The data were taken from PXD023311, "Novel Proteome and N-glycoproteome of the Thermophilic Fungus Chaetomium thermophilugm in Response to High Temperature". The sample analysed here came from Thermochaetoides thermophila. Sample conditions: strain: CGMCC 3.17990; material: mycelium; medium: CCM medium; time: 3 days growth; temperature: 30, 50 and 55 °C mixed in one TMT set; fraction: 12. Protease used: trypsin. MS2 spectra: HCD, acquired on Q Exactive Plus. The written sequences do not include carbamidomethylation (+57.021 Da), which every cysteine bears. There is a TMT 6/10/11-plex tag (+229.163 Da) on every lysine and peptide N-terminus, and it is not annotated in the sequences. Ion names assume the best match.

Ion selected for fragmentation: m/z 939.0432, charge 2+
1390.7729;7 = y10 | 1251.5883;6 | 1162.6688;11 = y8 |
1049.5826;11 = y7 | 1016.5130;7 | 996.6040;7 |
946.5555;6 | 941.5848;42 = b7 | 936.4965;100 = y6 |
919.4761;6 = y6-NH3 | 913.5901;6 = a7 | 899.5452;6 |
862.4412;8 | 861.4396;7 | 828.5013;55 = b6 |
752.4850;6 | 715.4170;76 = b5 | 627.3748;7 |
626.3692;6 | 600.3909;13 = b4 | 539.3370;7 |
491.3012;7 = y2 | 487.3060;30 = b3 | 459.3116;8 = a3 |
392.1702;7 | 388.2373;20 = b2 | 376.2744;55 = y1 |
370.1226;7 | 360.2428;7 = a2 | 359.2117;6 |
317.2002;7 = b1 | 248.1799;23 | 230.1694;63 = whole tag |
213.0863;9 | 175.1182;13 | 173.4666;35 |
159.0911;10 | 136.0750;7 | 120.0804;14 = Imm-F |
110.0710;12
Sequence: SAVLDLIPSNFDK
Assignment confidence: 0.99
PTMs: only the fixed ones
Error: +0.4 ppm
From protein: protein disulfide-isomerase (CTHT_0065740, G0SGB6)
Organism: Chaetomium thermophilum
Precursor neutral mass: 1876.072 Da